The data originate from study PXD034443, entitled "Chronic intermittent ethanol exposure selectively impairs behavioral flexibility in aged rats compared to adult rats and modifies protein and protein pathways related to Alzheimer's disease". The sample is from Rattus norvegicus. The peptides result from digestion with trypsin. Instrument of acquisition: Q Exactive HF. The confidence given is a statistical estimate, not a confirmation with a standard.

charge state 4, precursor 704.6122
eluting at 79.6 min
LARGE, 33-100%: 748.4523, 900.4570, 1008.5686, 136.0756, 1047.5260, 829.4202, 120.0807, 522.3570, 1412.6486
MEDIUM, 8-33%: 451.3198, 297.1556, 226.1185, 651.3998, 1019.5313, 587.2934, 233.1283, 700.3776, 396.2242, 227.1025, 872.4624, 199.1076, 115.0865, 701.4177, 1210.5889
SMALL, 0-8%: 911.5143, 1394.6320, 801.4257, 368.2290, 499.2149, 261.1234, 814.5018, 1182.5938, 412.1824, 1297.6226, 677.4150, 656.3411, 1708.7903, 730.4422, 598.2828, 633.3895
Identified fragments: 451.3198 (y1), 522.3570 (y2), 651.3998 (y3), 748.4523 (y4), 911.5143 (y5), 1008.5686 (y6), 587.2934 (b5), 700.3776 (b6), 829.4202 (b7), 900.4570 (b8), 1047.5260 (b9), 1210.5889 (b10), 1297.6226 (b11), 1412.6486 (b12), 1708.7903 (b15), 633.3895 (y3-H2O), 730.4422 (y4-H2O), 1394.6320 (b12-H2O), 801.4257 (a7), 872.4624 (a8), 1019.5313 (a9), 1182.5938 (a10), 199.1076 (internal-PE-CO), 226.1185 (internal-PQ), 227.1025 (internal-PE), 233.1283 (internal-PY-CO), 261.1234 (internal-PY), 297.1556 (internal-PQA), 396.2242 (internal-PQAV), 412.1824 (internal-DPQA), 656.3411 (internal-PQAVPY), 120.0807 (imm F), 136.0756 (imm Y)
Possible identities:
- RGPFELEAFYSDPQAVPYPEAK(+304.21) (0.99)
Modifications: a TMTpro tag on K22; Molecular formula: C125[13C]7H192N28[15N]2O38; Error: +0.3 ppm; Share of listed intensity explained: 94%; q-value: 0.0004; Protein match: Heat shock protein 105 kDa (Hsph1, Q66HA8); Measured neutral mass: 2814.420 Da; Order not shown by the fragments: R1-E5, P13-A15